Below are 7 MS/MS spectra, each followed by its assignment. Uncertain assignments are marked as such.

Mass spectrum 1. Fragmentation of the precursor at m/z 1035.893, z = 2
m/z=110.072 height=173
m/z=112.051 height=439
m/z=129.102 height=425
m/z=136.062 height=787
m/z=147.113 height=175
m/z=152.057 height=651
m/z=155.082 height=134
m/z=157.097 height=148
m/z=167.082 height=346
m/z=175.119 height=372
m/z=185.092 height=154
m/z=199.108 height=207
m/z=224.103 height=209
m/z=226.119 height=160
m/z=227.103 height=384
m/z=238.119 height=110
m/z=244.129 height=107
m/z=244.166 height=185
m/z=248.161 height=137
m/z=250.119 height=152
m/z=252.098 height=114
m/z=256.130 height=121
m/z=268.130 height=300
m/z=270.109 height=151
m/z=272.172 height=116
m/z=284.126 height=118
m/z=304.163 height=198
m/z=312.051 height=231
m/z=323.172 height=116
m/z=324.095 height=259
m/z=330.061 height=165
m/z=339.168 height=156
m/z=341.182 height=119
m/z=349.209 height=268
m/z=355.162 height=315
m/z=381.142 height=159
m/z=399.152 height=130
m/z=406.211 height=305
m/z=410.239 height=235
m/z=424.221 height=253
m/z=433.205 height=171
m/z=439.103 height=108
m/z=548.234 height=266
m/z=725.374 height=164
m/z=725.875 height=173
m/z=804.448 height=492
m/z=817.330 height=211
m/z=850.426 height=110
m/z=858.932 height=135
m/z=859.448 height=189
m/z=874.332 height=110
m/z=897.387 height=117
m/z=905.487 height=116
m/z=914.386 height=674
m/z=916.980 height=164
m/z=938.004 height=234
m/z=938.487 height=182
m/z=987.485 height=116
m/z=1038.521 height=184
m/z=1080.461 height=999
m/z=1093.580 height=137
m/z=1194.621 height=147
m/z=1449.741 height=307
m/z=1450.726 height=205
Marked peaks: 175.119 y1, 252.098 b3-H2O, 270.109 b3, 284.126 int. GPE, 304.163 y2, 355.162 int. PEQ, 381.142 b4-H2O, 399.152 b4, 433.205 y3, 548.234 y4, 817.330 y7, 914.386 y8, 1080.461 y10-H3PO4
First choice: DGPEQSNYPS[Phospho]PPGDDEER with an M+2 precursor - 95%
Chemical formula: C81H118N23O39P | Calculated monoisotopic mass: 2067.7695 Da | Protein: Zn(2)-C6 fungal-type domain-containing protein (NCU01924, V5IQM8) | Taxon: Neurospora crassa | Order taken from the database: D1-P3, Q5-S10, P12-D14

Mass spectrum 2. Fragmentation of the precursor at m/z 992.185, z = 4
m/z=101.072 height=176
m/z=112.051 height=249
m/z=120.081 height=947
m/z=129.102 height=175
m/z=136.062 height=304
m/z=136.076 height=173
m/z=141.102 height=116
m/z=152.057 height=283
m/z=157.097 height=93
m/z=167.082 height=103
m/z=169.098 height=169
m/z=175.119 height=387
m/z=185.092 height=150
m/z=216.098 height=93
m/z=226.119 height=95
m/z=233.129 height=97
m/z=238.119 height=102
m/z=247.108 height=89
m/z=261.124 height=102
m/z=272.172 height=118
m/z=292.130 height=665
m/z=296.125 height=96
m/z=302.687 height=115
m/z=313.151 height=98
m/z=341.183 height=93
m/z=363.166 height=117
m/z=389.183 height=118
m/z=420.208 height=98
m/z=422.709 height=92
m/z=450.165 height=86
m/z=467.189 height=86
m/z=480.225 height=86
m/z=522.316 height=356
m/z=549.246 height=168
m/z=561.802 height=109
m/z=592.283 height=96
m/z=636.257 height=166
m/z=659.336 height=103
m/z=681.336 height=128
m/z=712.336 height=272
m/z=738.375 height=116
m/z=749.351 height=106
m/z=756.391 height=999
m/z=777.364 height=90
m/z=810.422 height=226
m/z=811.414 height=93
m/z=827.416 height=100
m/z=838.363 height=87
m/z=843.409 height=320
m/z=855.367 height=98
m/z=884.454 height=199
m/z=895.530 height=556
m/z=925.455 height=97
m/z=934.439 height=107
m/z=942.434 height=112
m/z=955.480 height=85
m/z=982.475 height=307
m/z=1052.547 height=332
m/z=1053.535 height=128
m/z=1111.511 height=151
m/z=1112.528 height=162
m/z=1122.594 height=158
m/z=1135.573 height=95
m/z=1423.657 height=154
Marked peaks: 101.072 a1, 175.119 y1, 522.316 y4, 712.336 y13++, 810.422 y7, 925.455 y8, 982.475 y9, 1111.511 y10, 1112.528 b12-H3PO4, 1423.657 y13
First choice: QGTES[Phospho]PALATSST[Phospho]PDKPASLAAGNEPSQEGDSSNPHIR with an M+1 precursor - 20% or QGTES[Phospho]PALATSSTPDKPAS[Phospho]LAAGNEPSQEGDSSNPHIR with an M+1 precursor - 15% or something unlisted - 65%
The doubt is over which residue is modified.

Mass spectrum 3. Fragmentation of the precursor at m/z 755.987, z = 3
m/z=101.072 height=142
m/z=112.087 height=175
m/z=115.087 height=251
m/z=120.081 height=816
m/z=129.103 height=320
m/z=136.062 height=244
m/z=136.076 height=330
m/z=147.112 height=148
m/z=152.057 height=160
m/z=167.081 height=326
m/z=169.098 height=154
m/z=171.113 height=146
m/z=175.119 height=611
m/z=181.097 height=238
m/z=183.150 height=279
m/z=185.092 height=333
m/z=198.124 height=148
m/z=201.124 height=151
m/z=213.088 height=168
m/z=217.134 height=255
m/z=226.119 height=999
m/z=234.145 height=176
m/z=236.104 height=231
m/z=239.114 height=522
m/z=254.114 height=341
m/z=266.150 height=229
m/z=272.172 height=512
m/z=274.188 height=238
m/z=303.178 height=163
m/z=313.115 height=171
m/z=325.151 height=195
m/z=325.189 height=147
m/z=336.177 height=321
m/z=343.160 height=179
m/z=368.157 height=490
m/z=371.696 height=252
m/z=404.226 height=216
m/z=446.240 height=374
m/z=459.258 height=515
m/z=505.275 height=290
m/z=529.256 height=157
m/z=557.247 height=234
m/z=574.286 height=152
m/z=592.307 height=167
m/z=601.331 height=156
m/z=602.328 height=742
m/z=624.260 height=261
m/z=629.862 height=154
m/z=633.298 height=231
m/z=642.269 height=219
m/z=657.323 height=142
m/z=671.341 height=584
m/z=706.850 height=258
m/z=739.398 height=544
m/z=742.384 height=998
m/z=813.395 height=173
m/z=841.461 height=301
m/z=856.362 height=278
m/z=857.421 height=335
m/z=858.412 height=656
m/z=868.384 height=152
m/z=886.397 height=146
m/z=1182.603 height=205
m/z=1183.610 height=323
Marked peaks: 112.087 R-NH3 immonium, 120.081 F immonium, 175.119 y1, 213.088 b2-H2O, 303.178 y3, 336.177 y7-H3PO4++, 343.160 int. PSSA, 371.696 y8-H3PO4++, 404.226 y4, 505.275 y5, 592.307 y13-H3PO4++, 602.328 y6, 642.269 b6-H3PO4, 671.341 y7-H3PO4, 742.384 y8-H3PO4, 841.461 y9-H3PO4, 886.397 b8-H3PO4, 1183.610 y13-H3PO4
First choice: ETVDT[Phospho]NPFPSSAVAS[Phospho]PTTAGR with an M+1 precursor - 55% or ET[Phospho]VDTNPFPSSAVAS[Phospho]PTTAGR with an M+1 precursor - 45%
The doubt is over which residue is modified.
Protein: GYF domain-containing protein (NCU09657, Q7S266) | Taxon: Neurospora crassa

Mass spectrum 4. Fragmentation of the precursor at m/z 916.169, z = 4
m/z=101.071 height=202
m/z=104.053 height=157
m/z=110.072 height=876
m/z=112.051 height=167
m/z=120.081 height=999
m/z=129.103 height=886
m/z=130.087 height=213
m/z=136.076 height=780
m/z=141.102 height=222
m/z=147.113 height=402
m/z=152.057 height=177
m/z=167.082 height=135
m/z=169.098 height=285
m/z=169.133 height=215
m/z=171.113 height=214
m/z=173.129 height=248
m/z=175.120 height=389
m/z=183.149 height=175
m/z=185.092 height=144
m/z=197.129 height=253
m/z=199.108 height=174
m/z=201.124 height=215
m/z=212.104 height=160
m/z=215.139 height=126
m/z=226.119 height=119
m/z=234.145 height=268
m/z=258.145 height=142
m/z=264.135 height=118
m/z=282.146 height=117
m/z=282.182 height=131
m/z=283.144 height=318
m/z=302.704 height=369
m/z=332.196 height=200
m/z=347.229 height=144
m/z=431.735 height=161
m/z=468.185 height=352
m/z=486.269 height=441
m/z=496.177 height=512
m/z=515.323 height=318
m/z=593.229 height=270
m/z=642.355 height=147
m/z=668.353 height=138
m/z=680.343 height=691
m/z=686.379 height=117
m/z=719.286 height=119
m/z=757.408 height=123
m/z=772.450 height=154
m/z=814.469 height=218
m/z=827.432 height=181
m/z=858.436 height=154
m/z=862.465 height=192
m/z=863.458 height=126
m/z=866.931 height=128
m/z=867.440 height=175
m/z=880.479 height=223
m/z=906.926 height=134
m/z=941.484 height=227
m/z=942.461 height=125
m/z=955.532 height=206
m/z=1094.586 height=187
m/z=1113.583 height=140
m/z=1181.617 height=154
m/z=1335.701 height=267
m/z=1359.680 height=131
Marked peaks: nothing assigned
First choice: unknown

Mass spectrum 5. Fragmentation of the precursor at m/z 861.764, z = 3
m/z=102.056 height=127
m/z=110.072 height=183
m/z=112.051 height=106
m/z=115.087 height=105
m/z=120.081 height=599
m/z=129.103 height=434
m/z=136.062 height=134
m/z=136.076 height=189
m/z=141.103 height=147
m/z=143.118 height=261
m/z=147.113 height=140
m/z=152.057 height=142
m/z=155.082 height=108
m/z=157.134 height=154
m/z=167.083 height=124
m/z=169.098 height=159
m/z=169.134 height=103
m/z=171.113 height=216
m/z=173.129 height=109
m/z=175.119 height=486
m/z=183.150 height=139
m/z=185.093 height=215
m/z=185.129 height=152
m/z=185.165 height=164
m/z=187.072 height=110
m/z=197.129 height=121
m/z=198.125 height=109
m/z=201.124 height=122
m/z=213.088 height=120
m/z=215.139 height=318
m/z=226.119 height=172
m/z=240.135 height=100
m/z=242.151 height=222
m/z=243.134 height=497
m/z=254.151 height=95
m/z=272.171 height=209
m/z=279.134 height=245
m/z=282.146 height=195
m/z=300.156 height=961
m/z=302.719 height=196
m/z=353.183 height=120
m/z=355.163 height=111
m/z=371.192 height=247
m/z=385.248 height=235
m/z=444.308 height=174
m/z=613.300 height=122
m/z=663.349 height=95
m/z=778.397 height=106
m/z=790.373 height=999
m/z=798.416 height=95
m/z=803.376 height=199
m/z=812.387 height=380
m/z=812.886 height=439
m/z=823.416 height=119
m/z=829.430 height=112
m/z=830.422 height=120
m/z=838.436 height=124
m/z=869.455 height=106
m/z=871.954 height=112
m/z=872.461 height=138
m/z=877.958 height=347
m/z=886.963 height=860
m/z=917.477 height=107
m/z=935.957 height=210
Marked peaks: 102.056 E immonium, 129.103 y1-H2O, 147.113 y1, 215.139 a2, 242.151 int. GIA, 243.134 b2, 282.146 b3-H2O, 300.156 b3, 371.192 int. EGIA, 838.436 y18-H3PO4++, 886.963 y19-H3PO4++, 917.477 y10-H3PO4, 935.957 y19++
First choice: IEGIAIDPPSSSSSLLS[Phospho]SSRLGSGGK with an M+1 precursor - 25% or IEGIAIDPPSSSSSLLSSSRLGS[Phospho]GGK with an M+1 precursor - 10% or IEGIAIDPPSSSSSLLSS[Phospho]SRLGSGGK with an M+1 precursor - 10% or IEGIAIDPPSSSSSLLSSS[Phospho]RLGSGGK with an M+1 precursor - 5% or something unlisted - 50%
The doubt is over which residue is modified.

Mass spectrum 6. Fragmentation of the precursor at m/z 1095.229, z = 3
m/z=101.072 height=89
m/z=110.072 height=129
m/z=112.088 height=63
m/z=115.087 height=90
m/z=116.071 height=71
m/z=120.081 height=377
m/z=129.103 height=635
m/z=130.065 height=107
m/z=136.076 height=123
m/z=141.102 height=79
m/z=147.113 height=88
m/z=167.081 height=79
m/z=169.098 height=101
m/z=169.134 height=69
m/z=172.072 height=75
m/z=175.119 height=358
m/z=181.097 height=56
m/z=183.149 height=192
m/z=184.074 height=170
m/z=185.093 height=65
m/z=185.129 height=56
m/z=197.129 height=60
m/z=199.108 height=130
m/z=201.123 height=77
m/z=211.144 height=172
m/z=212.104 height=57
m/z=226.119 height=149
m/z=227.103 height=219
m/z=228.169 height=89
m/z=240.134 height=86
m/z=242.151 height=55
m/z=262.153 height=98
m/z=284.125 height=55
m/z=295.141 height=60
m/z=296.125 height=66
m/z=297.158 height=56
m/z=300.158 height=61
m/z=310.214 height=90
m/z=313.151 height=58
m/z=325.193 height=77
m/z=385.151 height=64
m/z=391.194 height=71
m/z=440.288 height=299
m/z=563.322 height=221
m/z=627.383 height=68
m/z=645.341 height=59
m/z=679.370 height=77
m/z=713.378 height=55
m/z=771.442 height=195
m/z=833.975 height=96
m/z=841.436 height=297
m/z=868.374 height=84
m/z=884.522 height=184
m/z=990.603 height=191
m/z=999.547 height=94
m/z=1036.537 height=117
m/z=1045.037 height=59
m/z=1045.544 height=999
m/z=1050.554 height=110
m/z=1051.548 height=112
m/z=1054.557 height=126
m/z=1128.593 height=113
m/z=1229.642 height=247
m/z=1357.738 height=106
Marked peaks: 112.088 R-NH3 immonium, 175.119 y1, 300.158 b3, 627.383 y5, 679.370 y12++, 771.442 y7, 833.975 y15++, 884.522 y8, 999.547 y9, 1128.593 y10, 1229.642 y11, 1357.738 y12
First choice: ADLPEPES[Phospho]PKALATDPIVKTEDIGSPLLER with an M+2 precursor - 70% or ADLPEPESPKALAT[Phospho]DPIVKTEDIGSPLLER with an M+2 precursor - 20%
The doubt is over which residue is modified.
Protein: Ribonucleoside-diphosphate reductase large chain (rnr-1, Q9UW15) | Taxon: Neurospora crassa

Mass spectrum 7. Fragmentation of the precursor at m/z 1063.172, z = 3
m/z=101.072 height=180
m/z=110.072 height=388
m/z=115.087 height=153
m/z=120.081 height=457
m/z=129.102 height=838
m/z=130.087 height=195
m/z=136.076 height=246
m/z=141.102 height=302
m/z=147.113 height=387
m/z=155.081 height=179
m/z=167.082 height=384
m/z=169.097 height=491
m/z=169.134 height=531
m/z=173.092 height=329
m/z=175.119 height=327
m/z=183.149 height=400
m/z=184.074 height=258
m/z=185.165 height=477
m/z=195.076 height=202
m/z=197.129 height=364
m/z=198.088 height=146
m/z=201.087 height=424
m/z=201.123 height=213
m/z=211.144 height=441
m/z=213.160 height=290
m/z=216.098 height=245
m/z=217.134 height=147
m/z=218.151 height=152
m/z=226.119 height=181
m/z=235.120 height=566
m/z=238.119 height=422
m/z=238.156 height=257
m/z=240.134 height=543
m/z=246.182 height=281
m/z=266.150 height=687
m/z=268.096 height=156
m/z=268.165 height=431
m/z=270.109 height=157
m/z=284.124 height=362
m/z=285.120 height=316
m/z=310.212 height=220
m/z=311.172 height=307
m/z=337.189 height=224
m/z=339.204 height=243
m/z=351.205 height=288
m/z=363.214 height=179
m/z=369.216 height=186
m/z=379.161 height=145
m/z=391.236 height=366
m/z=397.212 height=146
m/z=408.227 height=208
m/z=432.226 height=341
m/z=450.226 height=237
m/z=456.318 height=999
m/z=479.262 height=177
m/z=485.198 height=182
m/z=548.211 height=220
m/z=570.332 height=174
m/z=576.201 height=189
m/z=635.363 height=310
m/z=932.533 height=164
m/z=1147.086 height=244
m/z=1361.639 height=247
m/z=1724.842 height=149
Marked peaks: 101.072 Q immonium, 110.072 H immonium, 120.081 F immonium, 129.102 y1-H2O, 130.087 y1-NH3, 147.113 y1, 173.092 a2, 201.087 b2, 201.123 y2-NH3, 218.151 y2, 270.109 b3-H2O, 485.198 b5-H3PO4, 1147.086 y21++, 1361.639 y12
First choice: AESQS[Phospho]PAAAPAATTKPHKPDQDAFNENLAK with an M+2 precursor - 50% or AES[Phospho]QSPAAAPAATTKPHKPDQDAFNENLAK with an M+2 precursor - 10% or something unlisted - 40%
The doubt is over which residue is modified.

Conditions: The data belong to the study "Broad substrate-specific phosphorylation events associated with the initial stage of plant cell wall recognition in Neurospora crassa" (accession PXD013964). The biological source of the sample is Neurospora crassa. Proteolytic enzyme: trypsin. The mass spectrometer was Q Exactive.